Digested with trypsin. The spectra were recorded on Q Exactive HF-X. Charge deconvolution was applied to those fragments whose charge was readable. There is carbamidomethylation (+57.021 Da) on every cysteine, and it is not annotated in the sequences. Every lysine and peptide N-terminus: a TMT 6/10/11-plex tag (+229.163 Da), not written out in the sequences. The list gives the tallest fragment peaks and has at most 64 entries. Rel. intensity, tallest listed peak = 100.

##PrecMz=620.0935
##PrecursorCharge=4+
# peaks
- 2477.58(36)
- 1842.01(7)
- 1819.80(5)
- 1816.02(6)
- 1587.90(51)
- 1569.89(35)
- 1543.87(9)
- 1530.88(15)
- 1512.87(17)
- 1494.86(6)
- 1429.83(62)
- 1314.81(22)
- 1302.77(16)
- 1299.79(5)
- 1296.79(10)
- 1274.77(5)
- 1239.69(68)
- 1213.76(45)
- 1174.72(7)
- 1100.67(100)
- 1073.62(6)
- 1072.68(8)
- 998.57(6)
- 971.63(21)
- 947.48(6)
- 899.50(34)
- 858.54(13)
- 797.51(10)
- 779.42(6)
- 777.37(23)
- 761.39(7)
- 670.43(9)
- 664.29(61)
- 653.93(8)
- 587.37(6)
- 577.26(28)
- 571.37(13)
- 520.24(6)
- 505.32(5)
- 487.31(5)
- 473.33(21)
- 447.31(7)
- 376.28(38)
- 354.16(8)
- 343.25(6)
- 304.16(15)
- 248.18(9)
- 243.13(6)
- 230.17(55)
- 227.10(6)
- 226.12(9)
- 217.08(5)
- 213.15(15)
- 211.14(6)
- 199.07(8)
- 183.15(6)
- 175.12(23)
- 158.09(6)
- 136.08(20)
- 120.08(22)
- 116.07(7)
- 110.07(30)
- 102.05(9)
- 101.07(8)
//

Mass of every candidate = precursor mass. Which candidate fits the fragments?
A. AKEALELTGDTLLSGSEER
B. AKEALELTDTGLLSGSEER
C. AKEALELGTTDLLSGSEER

B fits best.

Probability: 0.99
Assigned peaks:
  175.12 y1
  304.16 y2
  520.24 y4
  577.26 y5
  664.29 y6
  777.37 y7
  947.48 y9
  858.54 b4
  971.63 b5
  1100.67 b6
  1213.76 b7
  1314.81 b8
  1429.83 b9
  1530.88 b10
  1587.90 b11
  158.09 y1-NH3
  1296.79 b8-H2O
  1512.87 b10-H2O
  1569.89 b11-H2O
  1072.68 a6
  199.07 int(TD-H2O)
  217.08 int(TD)
  243.13 int(LE)
  487.31 int(KE)
  102.05 imm. E
  230.17 whole tag